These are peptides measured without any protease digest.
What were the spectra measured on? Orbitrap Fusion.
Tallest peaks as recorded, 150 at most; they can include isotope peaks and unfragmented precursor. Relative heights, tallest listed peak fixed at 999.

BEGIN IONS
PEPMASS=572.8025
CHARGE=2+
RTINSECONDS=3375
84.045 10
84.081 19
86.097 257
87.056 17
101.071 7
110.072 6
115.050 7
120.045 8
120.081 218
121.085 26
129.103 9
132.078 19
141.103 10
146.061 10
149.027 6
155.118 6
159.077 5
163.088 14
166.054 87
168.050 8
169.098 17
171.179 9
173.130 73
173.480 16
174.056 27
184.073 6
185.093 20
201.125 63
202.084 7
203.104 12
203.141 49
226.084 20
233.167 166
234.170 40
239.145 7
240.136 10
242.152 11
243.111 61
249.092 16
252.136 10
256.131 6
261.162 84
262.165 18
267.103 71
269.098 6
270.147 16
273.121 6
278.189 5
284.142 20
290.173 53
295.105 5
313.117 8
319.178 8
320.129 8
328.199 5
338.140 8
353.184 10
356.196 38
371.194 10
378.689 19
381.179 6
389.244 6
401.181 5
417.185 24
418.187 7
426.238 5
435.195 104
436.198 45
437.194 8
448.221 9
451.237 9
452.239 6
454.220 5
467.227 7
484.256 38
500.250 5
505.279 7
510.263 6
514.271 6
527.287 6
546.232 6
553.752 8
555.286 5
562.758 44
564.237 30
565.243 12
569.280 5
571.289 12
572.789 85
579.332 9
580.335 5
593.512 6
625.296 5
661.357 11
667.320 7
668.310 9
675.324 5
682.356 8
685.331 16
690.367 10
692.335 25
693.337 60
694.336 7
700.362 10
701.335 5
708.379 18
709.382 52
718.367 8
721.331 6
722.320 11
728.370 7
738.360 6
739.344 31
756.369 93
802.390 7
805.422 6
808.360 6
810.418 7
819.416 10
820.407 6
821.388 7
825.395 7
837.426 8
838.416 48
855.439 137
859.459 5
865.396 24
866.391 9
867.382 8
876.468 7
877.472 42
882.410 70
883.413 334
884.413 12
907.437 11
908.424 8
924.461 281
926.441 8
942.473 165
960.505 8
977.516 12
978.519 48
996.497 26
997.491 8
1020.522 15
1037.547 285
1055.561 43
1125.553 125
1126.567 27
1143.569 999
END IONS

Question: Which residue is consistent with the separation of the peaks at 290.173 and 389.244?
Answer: Observed 99.071, residue mass 99.068, matched to valine (V).

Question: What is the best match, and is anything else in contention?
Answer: {"NQLQSNAVSLA": "very high, 99%"}

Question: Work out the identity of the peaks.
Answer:
- 1037.547: b10-H2O
- 924.461: b9-H2O
- 86.097: imm(L/I)
- 942.473: b9
- 855.439: b8
- 756.369: b7
- 243.111: b2
- 290.173: y3
- 203.141: y2
- 838.416: b8-NH3
- 1055.561: b10
- 484.256: b4
- 356.196: b3
- 739.344: b7-NH3
- 226.084: b2-NH3
- 87.056: a1
- 685.331: b6
- 661.357: y7
- 84.045: imm(Q-NH3)
- 668.310: b6-NH3
- 837.426: b8-H2O
- 467.227: b4-NH3
- 101.071: imm(Q)
- 728.370: a7
- 667.320: b6-H2O
- 738.360: b7-H2O
- 389.244: y4
- 273.121: internal-SNA
- 401.181: internal-QSNA
- 328.199: a3

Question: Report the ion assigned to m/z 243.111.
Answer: It is b2 at m/z 243.111: the first 2 residues (NQ), charge 1+.

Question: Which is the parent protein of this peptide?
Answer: Arf-GAP with SH3 domain, ANK repeat and PH domain-containing protein 2 (ASAP2, O43150), residues 729 to 739.